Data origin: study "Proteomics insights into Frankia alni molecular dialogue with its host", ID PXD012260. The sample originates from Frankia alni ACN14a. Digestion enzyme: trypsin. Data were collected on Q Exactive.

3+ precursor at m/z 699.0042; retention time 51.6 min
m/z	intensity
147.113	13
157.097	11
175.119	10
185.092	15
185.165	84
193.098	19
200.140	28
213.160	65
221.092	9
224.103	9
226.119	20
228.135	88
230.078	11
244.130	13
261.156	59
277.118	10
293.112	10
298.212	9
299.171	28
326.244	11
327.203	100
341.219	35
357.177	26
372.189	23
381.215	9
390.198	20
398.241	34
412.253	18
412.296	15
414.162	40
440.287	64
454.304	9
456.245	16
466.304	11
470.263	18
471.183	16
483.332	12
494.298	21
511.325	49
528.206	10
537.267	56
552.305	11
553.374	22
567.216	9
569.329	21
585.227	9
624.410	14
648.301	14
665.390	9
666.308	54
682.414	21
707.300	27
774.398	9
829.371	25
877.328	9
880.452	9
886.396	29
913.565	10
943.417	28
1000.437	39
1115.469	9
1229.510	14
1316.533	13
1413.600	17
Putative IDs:
1. VIINLEPSGGDGGGYEFENK (confidence 0.99)
Backbone bonds with an ion: 17 of 19; Organism: Frankia alni
Assignments:
147.113	13	y1
157.097	11	internal PS-28
175.119	10	n/a
185.092	15	internal PS
185.165	84	a2
193.098	19	internal GY-28
200.140	28	internal IN-28
213.160	65	b2
221.092	9	internal GY
224.103	9	n/a
226.119	20	n/a
228.135	88	internal IN
230.078	11	internal GGD
244.130	13	y2-17
261.156	59	y2
277.118	10	internal EF
293.112	10	internal YE
298.212	9	n/a
299.171	28	n/a
326.244	11	b3
327.203	100	n/a
341.219	35	internal IIN
357.177	26	internal NLE
372.189	23	y3-18
381.215	9	n/a
390.198	20	y3
398.241	34	n/a
412.253	18	n/a
412.296	15	n/a
414.162	40	internal PSGGD
440.287	64	b4
454.304	9	internal IINL
456.245	16	n/a
466.304	11	n/a
470.263	18	internal INLE
471.183	16	internal PSGGDG
483.332	12	n/a
494.298	21	n/a
511.325	49	n/a
528.206	10	n/a
537.267	56	y4
552.305	11	n/a
553.374	22	b5
567.216	9	n/a
569.329	21	n/a
585.227	9	n/a
624.410	14	n/a
648.301	14	y5-18
665.390	9	b6-17
666.308	54	y5
682.414	21	b6
707.300	27	y14(2+)
774.398	9	n/a
829.371	25	y6
877.328	9	n/a
880.452	9	n/a
886.396	29	y7
913.565	10	n/a
943.417	28	y8
1000.437	39	y9
1115.469	9	y10
1229.510	14	y12
1316.533	13	y13
1413.600	17	y14